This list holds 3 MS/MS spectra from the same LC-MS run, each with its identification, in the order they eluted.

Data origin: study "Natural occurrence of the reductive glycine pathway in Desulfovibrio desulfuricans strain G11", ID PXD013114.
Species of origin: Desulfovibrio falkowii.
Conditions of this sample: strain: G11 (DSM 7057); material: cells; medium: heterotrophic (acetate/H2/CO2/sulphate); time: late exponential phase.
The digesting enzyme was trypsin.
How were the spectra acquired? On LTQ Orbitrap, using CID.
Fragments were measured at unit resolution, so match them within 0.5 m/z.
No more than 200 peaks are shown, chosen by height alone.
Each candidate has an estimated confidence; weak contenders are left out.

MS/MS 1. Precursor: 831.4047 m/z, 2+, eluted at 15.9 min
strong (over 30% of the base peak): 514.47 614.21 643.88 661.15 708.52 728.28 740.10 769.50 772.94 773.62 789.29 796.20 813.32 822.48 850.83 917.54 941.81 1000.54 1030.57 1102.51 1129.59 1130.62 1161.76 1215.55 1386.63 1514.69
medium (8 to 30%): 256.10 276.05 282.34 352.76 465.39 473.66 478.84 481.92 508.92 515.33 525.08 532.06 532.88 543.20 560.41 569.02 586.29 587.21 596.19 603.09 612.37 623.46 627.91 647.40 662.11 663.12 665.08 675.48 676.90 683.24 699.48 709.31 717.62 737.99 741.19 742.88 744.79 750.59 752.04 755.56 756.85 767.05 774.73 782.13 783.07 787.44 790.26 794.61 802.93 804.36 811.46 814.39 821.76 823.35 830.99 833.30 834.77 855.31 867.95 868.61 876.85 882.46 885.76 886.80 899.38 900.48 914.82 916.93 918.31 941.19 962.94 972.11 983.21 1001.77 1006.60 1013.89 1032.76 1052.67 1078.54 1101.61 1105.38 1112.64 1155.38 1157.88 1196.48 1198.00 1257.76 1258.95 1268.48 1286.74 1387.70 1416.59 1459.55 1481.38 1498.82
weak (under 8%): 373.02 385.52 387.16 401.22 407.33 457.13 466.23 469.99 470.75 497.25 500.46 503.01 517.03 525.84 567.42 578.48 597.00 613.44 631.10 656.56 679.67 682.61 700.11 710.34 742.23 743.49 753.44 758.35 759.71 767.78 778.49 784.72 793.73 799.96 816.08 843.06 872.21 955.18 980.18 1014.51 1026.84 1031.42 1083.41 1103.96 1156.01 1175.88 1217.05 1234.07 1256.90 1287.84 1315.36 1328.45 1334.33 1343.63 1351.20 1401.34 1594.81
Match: GTSEANAIKQEQQEK as its M+1 isotope
Probability: 0.90
Chemical formula: C67H113N21O28
Share of listed intensity explained: 23%
Neutral mass: 1660.795 Da (M+1 peak)
Peak annotations: 276.05 y2, 387.16 y3-NH3, 543.20 b6-NH3, 560.41 b6, 631.10 b7, 643.88 y11++, 661.15 y5, 662.11 y5 iso1, 708.52 y12++, 752.04 y13++, 789.29 y6, 790.26 y6 iso1, 821.76 parent-H2O++, 900.48 y7-NH3, 917.54 y7, 1000.54 b10, 1030.57 y8, 1031.42 y8 iso1, 1101.61 y9, 1129.59 b11, 1130.62 b11 iso1, 1215.55 y10, 1257.76 b12, 1286.74 y11, 1287.84 y11 iso1, 1514.69 b14

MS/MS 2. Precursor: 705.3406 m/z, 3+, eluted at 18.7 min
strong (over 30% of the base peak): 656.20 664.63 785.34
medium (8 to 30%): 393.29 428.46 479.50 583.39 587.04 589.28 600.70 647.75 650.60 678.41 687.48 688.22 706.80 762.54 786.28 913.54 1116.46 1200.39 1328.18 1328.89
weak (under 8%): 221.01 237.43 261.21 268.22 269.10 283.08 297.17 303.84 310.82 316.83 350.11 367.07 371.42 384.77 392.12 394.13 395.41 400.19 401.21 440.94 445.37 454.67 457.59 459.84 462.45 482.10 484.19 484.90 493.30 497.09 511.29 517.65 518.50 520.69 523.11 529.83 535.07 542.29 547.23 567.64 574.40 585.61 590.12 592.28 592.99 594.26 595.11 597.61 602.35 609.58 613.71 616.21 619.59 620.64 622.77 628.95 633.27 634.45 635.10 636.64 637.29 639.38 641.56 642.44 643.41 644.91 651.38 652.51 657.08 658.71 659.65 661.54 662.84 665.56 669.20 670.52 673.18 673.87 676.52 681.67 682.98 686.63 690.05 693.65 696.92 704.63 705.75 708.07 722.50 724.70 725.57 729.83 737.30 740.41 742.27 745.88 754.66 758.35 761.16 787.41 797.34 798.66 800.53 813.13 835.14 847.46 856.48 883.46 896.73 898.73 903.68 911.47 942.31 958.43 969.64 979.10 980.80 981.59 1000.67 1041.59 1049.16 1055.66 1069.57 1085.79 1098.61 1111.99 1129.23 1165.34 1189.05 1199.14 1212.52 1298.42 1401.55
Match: SNDQNKLTNNAGAPVADNNR as its M+1 isotope
Probability: 0.99
Chemical formula: C83H137N31O34
Share of listed intensity explained: 37%
Neutral mass: 2113.000 Da (M+1 peak)
Peak annotations: 393.29 y7++, 589.28 y5, 590.12 y5 iso1, 600.70 b11++, 656.20 b13-H2O++ or b13-NH3++, 664.63 b13++, 687.48 b6, 688.22 y6, 785.34 y7, 786.28 y7 iso1, 856.48 y8, 913.54 y9, 1200.39 b11, 1212.52 y12

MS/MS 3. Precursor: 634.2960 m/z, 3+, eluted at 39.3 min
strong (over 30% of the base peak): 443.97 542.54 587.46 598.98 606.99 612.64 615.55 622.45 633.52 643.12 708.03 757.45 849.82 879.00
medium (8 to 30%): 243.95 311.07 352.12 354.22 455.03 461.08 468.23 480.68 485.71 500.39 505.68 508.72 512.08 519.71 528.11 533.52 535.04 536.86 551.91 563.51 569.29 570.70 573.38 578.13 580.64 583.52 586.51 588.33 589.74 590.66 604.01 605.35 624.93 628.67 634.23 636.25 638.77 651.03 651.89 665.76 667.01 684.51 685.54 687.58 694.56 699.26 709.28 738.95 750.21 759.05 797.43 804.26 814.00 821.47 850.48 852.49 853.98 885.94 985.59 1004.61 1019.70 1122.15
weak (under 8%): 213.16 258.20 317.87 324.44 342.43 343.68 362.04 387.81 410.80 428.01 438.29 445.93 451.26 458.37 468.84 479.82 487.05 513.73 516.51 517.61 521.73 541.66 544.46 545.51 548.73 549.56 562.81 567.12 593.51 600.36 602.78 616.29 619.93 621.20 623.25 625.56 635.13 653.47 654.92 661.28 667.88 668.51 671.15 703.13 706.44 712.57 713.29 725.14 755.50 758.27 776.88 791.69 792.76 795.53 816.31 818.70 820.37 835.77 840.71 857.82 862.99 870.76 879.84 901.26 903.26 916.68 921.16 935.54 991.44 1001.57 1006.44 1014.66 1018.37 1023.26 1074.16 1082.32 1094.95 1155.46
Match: GSGGQVIQSSLSHEDENR as its M+1 isotope
Probability: 0.85
Other possibilities: GSGGQVIQSSLSHEDEN[+0.9840]R (confidence 0.10)
The 1 Da shift has two readings: isotope or deamidation.
Chemical formula: C75H122N26O32
Share of listed intensity explained: 20%
Neutral mass: 1899.866 Da (M+1 peak)
Peak annotations under the best match: 443.97 y7++, 468.23 b6-H2O, 500.39 y8++, 542.54 b12-H2O++, 587.46 y10++, 684.51 b14++, 708.03 y12++, 757.45 y13++, 821.47 y14++, 849.82 y15++, 1014.66 b11